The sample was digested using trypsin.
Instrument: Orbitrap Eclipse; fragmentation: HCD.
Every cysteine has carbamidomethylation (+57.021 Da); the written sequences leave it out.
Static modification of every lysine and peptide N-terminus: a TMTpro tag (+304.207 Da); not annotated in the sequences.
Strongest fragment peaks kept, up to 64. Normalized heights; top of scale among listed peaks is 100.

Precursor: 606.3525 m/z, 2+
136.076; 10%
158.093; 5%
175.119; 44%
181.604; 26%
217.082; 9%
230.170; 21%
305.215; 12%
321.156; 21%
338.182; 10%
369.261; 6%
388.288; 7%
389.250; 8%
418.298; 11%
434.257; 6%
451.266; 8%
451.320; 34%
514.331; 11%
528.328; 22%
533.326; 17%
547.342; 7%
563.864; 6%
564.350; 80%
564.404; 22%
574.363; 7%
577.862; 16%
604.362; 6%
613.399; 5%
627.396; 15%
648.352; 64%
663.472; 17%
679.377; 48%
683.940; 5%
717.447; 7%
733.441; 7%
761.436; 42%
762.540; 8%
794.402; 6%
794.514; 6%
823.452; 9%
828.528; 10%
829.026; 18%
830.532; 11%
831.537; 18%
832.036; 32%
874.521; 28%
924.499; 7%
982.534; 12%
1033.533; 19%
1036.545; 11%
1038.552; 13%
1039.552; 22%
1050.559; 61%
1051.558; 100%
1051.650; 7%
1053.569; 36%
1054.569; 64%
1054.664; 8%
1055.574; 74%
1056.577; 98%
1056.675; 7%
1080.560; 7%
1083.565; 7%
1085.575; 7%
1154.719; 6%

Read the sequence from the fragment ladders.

The neutral mass of the precursor (m/z 606.3525, 2+) is 1210.690 Da.

y series read C-terminus first; origin at water plus a proton (19.018):
y1 175.119: +156.101 = R
y2 338.182: +163.063 = Y
y3 451.266: +113.084 = L/I
y4 564.350: +113.084 = L/I
y5 679.377: +115.027 = D
y6 794.402: +115.025 = D
From the last y ion to the whole peptide (MH+): 417.30 = L/I with the terminal +304.21

Starting from a proton (1.007), the b series reads from the N-terminus:
b1 418.298: +417.291 = L/I with the terminal +304.21
b2 533.326: +115.028 = D
b3 648.352: +115.026 = D
b4 761.436: +113.084 = L/I
b5 874.521: +113.085 = L/I
From the final b ion to the whole peptide (MH+ minus water): 319.17 = a gap that may be R + Y (this step gives no order)

With a calculated mass of 1210.688 Da, LDDIIYR is the matched peptide. The masses do not tell L from I, so that choice is not read from the ladders.

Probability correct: 0.99
Identified fragments: {"y1 +R": 175.119, "y2 +Y": 338.182, "y3 +I": 451.266, "y4 +I": 564.350, "y5 +D": 679.377, "y6 +D": 794.402, "b1 +L": 418.298, "b2 +D": 533.326, "b3 +D": 648.352, "b4 +I": 761.436, "b5 +I": 874.521, "y1-NH3": 158.093, "y2-NH3": 321.156, "a4": 733.441, "immonium Y": 136.076, "whole tag": 305.215}